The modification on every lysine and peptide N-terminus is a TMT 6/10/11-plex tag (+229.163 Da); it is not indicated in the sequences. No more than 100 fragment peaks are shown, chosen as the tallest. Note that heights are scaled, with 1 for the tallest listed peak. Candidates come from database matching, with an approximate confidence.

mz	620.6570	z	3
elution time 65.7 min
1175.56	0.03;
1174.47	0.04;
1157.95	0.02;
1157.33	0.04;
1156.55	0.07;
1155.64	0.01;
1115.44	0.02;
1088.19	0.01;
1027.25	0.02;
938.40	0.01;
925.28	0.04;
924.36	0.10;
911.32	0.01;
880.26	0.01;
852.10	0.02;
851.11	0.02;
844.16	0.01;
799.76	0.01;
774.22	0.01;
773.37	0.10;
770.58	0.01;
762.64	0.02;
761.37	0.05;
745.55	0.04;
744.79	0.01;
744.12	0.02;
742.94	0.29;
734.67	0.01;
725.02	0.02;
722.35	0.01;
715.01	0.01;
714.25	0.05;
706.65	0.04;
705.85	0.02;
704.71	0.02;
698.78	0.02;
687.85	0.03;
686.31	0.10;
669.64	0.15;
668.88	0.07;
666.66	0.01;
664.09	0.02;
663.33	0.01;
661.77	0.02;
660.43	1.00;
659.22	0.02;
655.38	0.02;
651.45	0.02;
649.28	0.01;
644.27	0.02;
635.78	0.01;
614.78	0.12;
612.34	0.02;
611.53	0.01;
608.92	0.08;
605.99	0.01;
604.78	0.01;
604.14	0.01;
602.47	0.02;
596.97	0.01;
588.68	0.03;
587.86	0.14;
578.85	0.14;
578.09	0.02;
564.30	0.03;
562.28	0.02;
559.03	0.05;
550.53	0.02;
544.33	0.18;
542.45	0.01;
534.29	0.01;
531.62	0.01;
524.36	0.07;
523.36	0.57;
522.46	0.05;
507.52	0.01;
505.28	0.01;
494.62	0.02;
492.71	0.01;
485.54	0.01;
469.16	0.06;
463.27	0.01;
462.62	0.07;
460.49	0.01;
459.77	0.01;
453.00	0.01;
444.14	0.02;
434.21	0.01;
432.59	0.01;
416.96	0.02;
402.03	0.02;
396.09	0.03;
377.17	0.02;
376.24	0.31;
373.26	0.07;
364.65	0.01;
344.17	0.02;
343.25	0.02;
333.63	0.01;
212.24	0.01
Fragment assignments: 376.24 is y1 +K, 523.36 is y2 +F, 686.31 is y3 +Y, 773.37 is y4 +S, 550.53 is y6++ +YY, 761.37 is b5, 924.36 is b6 +Y, 462.62 is b6++, 544.33 is b7++ +Y, 1174.47 is b8 +S, 587.86 is b8++, 669.64 is b9++ +Y, 742.94 is b10++ +F, 1156.55 is b8-H2O, 578.85 is b8-H2O++, 660.43 is b9-H2O++, 614.78 is parent-H2O+++, 377.17 is y1 isotope, 524.36 is y2 isotope, 774.22 is y4 isotope, 925.28 is b6 isotope, 1175.56 is b8 isotope
ID: TEMGLYYSYFK
Confidence in the match: 99%
Calculated mass: 1858.9581 Da; Precursor error: -4.8 ppm; Share of listed intensity explained: 69%; Cleavages seen: 6 of 10; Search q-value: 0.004; Precursor neutral mass: 1858.949 Da; Stretches of unproven order: T1-L5

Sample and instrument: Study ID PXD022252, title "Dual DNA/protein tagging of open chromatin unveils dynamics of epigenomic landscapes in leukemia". Sample source (organism): Homo sapiens. Conditions of this sample: material: nuclear lysate; extract: streptavidin enrichment of biotin-tagged chromatin proteins. The enzyme used for digestion was trypsin. The mass spectrometer used was LTQ Orbitrap, with CID as the fragmentation method. Expect fragment mass errors of up to 0.5 m/z.